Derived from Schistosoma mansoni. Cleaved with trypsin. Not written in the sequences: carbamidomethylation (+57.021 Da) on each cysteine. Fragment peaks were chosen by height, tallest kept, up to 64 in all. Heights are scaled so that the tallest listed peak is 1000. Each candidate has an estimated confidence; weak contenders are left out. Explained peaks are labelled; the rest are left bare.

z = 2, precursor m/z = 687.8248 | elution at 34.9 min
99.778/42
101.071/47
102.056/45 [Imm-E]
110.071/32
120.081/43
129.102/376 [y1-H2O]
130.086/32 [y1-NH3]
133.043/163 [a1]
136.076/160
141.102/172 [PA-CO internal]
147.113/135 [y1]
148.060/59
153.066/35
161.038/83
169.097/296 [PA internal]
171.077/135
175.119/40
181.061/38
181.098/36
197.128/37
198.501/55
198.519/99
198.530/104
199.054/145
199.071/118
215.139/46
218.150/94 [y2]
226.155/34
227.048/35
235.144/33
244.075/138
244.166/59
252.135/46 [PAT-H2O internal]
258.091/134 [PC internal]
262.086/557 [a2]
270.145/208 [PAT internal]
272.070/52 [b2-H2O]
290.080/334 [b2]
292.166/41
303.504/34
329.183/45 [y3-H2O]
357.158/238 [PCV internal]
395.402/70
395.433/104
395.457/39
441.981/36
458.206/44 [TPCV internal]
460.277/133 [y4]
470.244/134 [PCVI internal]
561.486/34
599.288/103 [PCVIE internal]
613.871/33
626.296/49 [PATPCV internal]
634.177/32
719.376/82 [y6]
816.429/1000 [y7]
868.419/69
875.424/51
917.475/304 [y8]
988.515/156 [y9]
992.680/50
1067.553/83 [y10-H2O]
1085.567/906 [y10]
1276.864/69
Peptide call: CEPATPCVIEAK (0.99)
Calculated monoisotopic mass: 1373.6319 Da
Mass error: +2.3 ppm
Explained intensity: 72%
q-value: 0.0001
Source protein: Uncharacterized protein (A0A5K4FB47)
Species: Schistosoma mansoni
Precursor neutral mass: 1373.635 Da